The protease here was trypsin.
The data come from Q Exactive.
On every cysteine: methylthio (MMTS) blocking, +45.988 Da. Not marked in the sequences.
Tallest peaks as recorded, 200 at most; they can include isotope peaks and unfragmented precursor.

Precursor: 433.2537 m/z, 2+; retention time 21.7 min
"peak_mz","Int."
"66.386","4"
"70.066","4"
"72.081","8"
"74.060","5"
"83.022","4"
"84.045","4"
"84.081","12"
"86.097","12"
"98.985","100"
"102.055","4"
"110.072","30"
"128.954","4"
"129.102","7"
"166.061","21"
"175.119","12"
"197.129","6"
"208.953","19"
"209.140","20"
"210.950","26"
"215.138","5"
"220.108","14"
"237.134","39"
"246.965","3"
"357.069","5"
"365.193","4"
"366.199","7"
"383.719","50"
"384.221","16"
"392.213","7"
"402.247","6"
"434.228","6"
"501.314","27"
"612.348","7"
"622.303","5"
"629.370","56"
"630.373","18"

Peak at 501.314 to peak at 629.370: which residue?
The gap is 128.056, which matches glutamine (Q), residue mass 128.059.

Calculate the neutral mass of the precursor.
864.493 Da, which is the difference m/z − 1.00728 multiplied by 2.

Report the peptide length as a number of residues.
Residues: 7.

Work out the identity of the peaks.
72.081 (immonium V); 84.045 (immonium Q-NH3); 110.072 (immonium H); 175.119 (y1); 209.140 (a2); 237.134 (b2); 365.193 (b3); 383.719 (y6^2); 384.221 (y6^2 isotope); 402.247 (y3); 501.314 (y4); 612.348 (y5-NH3); 629.370 (y5); 630.373 (y5 isotope)

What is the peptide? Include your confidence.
{"VHQVVQR": "99%"}

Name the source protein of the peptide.
Transcription initiation factor IIE subunit alpha (TFA1, P36100), residues 102 to 108.